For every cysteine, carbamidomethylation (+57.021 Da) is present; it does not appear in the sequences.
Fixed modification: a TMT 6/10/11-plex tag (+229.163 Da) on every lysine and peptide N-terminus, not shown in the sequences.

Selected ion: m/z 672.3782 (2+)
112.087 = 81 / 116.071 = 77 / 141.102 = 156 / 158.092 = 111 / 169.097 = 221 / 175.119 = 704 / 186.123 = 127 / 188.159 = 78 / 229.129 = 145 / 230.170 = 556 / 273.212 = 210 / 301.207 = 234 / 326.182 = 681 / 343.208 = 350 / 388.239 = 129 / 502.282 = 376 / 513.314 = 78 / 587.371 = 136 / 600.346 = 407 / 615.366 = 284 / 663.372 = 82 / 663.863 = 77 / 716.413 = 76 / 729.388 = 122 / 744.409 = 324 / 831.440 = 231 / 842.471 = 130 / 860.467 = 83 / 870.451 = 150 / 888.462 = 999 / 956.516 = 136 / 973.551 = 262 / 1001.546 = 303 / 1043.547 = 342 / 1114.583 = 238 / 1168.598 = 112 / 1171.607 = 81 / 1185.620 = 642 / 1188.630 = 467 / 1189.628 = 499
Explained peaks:
| m/z | ion |
|---|---|
| 175.12 | y1+ |
| 343.21 | y3+ |
| 513.31 | y5+ |
| 600.35 | y6+ |
| 729.39 | y7+ |
| 842.47 | y8+ |
| 956.52 | y9+ |
| 1043.55 | y10+ |
| 301.21 | b1+ |
| 388.24 | b2+ |
| 502.28 | b3+ |
| 615.37 | b4+ |
| 744.41 | b5+ |
| 831.44 | b6+ |
| 888.46 | b7+ |
| 1001.55 | b8+ |
| 158.09 | y1-NH3+ |
| 229.13 | y2-NH3+ |
| 326.18 | y3-NH3+ |
| 870.45 | b7-H2O+ |
| 273.21 | a1+ |
| 587.37 | a4+ |
| 716.41 | a5+ |
| 860.47 | a7+ |
| 973.55 | a8+ |
| 663.37 | prec-H2O++ |
| 663.86 | prec-NH3++ |
| 141.10 | PA-CO internal |
| 169.10 | PA internal |
| 112.09 | imm. R-NH3 |
| 230.17 | intact tag |
Proposed sequence: ASNLESGIPAR
Confidence: 99%
Modifications: only the fixed ones
Elemental formula: C54[13C]4H99N16[15N]O19
Monoisotopic mass: 1342.7408 Da
Share of listed intensity explained: 78%
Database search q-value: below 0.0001
Order taken from the database: P9-A10

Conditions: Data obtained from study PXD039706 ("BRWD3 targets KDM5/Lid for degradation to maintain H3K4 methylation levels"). The sample was sourced from Drosophila melanogaster. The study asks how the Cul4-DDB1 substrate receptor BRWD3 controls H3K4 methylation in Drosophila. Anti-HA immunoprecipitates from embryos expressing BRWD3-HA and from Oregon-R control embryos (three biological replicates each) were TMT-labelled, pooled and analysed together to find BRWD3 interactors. Sample conditions: material: embryos; time: 18-24 h after egg laying; extract: anti-HA immunoprecipitation; mixed conditions: BRWD3-HA IP and Oregon-R control IP, 3 replicates each. The sample was digested using trypsin. MS instrument: Orbitrap Fusion | fragmentation: HCD.